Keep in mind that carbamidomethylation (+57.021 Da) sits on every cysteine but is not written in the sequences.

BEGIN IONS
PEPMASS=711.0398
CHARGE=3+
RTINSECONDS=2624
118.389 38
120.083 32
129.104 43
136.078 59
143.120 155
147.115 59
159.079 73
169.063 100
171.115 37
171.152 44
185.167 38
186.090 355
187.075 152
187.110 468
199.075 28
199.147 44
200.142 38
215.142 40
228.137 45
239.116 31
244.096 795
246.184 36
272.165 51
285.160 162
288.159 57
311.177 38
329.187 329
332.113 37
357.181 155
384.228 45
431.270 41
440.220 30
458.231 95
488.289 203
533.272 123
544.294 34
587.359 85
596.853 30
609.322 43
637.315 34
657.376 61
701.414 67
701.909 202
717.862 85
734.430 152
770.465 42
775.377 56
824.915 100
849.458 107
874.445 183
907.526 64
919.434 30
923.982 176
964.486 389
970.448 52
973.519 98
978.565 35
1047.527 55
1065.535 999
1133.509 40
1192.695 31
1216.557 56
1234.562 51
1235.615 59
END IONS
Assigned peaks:
mz,ion
147.115,y1 +K
717.862,y12^2+
775.377,y13^2+ +D
824.915,y14^2+ +V
874.445,y15^2+ +V
923.982,y16^2+ +V
973.519,y17^2+ +V
186.090,b2 +GQ
285.160,b3 +V
384.228,b4 +V
129.104,y1-H2O
169.063,b2-NH3
120.083,F immonium
Rank 1: GQVVVVDGERDEALFNQQK (90%)
Elemental formula: C91H147N27O32
Intensity explained: 20%
Backbone bonds with an ion: 7 of 18
Residues whose order the peaks leave open: G1-Q2, G8-Q18
Looks chimeric with: QVTLAHIIASPNR (2+, m/z 710.42): b2 228.137, b3 329.187, y5 544.294, y6 657.376, y7 770.465, y8 907.526, y9 978.565, y11 1192.695

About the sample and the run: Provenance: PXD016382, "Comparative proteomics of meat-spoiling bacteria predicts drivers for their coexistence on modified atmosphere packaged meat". Experimental condition: material: bacterial cells; medium: meat simulation medium; time: exponential growth phase. Cleaved with trypsin. Instrument used: Q Exactive HF-X. Fragmentation used: HCD.